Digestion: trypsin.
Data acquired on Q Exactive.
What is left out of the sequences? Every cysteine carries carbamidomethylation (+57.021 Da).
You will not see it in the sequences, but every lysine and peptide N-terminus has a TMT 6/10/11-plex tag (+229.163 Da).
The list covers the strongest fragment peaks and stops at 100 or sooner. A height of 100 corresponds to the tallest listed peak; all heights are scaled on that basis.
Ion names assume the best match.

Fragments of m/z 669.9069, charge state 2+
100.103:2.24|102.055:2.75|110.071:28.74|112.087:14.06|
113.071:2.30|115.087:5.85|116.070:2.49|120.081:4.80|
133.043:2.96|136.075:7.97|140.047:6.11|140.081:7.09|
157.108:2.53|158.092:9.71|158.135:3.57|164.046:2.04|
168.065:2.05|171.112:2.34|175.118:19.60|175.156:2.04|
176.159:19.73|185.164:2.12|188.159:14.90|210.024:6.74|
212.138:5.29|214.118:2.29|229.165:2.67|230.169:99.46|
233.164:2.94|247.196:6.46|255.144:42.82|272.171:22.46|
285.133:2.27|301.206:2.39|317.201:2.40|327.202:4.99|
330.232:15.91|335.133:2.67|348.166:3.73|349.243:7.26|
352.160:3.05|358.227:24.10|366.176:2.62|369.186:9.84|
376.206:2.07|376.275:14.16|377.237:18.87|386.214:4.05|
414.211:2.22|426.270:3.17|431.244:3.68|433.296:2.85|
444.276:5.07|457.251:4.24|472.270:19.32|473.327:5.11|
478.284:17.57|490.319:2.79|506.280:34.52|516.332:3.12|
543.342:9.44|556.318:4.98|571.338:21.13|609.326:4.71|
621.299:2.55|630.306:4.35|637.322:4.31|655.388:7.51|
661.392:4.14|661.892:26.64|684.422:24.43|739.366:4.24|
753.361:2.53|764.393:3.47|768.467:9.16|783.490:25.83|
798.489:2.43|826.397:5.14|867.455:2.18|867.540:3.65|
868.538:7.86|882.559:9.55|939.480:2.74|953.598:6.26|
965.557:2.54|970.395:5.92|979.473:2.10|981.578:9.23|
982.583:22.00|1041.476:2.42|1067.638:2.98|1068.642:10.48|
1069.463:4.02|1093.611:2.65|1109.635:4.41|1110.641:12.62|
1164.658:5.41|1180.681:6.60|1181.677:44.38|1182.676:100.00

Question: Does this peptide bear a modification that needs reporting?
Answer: No, none to report.

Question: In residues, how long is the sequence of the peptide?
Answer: 10 residues in total.

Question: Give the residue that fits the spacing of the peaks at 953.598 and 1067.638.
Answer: Here the gap is 114.040, a match for asparagine (N) with its residue mass of 114.043.

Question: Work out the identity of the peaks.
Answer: 175.118: y_1; 272.171: y_2; 386.214: y_3; 457.251: y_4; 556.318: y_5; 655.388: y_6; 768.467: y_7; 867.540: y_8; 981.578: y_9; 358.227: b_1; 472.270: b_2; 571.338: b_3; 684.422: b_4; 783.490: b_5; 882.559: b_6; 953.598: b_7; 1067.638: b_8; 157.108: y_1-H2O; 158.092: y_1-NH3; 255.144: y_2-NH3; 369.186: y_3-NH3; 330.232: a_1; 444.276: a_2; 543.342: a_3; 661.392: prec-NH3++; 327.202: NVL internal; 426.270: NVLV internal; 112.087: imm(R-NH3); 230.169: tag ion

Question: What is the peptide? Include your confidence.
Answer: QNVLVVANPR
Match probability: 0.99

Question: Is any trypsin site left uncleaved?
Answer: No missed sites.